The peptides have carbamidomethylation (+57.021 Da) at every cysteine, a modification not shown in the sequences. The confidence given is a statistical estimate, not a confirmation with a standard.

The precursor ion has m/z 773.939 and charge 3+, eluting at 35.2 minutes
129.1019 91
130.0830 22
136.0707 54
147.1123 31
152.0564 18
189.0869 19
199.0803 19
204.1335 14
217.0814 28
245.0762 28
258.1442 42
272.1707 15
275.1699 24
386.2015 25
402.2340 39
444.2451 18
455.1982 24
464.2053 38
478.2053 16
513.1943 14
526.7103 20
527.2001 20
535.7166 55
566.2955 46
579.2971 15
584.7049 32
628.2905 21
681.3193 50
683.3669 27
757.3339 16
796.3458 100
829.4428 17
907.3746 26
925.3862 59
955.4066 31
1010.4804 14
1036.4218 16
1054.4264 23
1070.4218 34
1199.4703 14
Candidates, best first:
1. KSLDS(ph)DES(ph)EDEEDDYQQK, probability 0.95
Modifications: phosphorylation on S5 and phosphorylation on S8
Matched intensity: 56%
Bond coverage: 8 of 17
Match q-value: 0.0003
Source protein: 28 kDa heat- and acid-stable phosphoprotein (PDAP1, Q13442)
Organism: Homo sapiens
Precursor neutral mass: 2318.795 Da
Fragment assignments:
- 147.1123: y1
- 275.1699: y2
- 566.2955: y4
- 681.3193: y5
- 796.3458: y6
- 925.3862: y7
- 1054.4264: y8
- 444.2451: b4
- 129.1019: y1-H2O
- 258.1442: y2-NH3
- 386.2015: y3-NH3
- 907.3746: y7-H2O
- 1036.4218: y8-H2O
- 628.2905: b6-H3PO4
- 757.3339: b7-H3PO4
- 584.7049: b10-H3PO4²⁺
- 217.0814: internal-DE-CO
- 245.0762: internal-DE

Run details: In terms of species, the sample is from Homo sapiens. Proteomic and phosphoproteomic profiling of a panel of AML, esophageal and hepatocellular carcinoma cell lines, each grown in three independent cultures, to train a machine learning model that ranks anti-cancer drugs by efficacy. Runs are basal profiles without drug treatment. The sample: material: cancer cell line. Proteins were proteolysed with trypsin. The mass spectrometer was Q Exactive Plus.